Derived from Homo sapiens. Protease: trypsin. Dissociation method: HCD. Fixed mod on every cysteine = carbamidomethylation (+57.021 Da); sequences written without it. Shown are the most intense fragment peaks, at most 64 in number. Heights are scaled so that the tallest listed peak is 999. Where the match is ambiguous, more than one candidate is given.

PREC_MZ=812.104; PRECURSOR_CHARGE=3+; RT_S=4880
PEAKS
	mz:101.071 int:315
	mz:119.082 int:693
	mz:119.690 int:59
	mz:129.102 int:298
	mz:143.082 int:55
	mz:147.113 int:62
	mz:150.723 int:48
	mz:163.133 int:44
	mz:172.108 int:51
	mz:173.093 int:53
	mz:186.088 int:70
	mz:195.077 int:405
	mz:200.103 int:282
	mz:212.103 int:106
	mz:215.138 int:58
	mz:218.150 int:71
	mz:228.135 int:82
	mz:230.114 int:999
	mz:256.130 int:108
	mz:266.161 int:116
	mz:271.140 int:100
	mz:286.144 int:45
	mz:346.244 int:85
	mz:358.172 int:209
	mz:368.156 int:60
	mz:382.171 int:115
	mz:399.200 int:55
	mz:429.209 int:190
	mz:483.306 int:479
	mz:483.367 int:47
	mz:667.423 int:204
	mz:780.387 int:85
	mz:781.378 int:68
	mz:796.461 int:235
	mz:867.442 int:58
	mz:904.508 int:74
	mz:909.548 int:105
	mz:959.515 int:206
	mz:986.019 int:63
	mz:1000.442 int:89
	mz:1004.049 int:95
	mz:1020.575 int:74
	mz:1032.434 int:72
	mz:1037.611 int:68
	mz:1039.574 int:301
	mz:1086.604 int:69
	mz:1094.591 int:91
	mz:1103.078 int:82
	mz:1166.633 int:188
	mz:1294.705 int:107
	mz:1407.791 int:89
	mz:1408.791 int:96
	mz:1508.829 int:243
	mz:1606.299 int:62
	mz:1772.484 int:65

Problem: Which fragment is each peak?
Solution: y1 (147.113), y2 (218.150), y3 (346.244), y4 (483.306), y6 (667.423), y7 (796.461), y8 (909.548), y9 (1037.611), y10 (1166.633), y11 (1294.705), y12 (1407.791), y13 (1508.829), b2 (230.114), b3 (358.172), b4 (429.209), y1-H2O (129.102), y9-NH3 (1020.575), y17-NH3++ (959.515), y20-NH3++ (1094.591), b2-H2O (212.103), int(AA) (143.082), int(QA-CO) (172.108), int(AN) (186.088), int(QA) (200.103), int(IT) (215.138), int(NI) (228.135), int(HK) (266.161), int(QAA) (271.140), int(QQAA) (399.200), Q immonium (101.071), y12 isotope (1408.791)

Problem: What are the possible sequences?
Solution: TQQAAQANITLQEQIEAIHKAK
Reliability: 0.99
Also possible: none in contention

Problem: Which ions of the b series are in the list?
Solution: b2, b3 and b4.